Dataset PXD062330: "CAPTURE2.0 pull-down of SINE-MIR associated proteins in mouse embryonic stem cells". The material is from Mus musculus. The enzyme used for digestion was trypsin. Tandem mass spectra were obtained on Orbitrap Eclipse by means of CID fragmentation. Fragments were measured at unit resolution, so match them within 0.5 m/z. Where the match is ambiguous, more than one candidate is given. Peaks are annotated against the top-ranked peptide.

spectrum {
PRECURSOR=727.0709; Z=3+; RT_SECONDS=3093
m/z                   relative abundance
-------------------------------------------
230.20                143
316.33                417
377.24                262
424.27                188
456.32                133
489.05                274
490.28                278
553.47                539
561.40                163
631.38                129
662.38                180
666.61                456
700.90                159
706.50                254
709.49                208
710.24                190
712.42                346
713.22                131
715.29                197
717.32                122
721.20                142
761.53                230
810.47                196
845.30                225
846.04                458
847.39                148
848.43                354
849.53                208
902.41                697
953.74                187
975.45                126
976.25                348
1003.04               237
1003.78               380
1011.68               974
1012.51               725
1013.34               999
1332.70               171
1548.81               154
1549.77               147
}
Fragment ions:
y14++ 902.41
y7++ 553.47
y9++ or b10++ 666.61
y3++ 316.33
b6+ 848.43
b2+ 490.28
y6++ 489.05
b1+ 377.24
b14++ 1003.04
b5+ 761.53
y13++ 845.30
b6+ isotope 849.53
y10++ 710.24
y5++ 424.27
b13++ 953.74
b4+ 662.38
b10+ 1332.70
b3+ 561.40
y10-H2O++ 700.90
b12+ 1548.81
y5+ 847.39
b12+ isotope 1549.77
parent-H2O+++ 721.20
y3+ 631.38
b11++ 717.32
Suggested sequence: [TMT6plex]-FIATVSPEEETDK[TMT6plex]VR
Certainty: 99%
Other contenders: nothing close
Modifications: a TMT 6/10/11-plex tag on the N-terminus and a TMT 6/10/11-plex tag on K13; Chemical formula: C91[13C]8H161N21[15N]2O31; Theoretical neutral mass: 2178.1938 Da; Precursor error: -1.3 ppm; Share of listed intensity explained: 53%; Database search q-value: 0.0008; Protein's organism: Mus musculus; Measured neutral mass: 2178.191 Da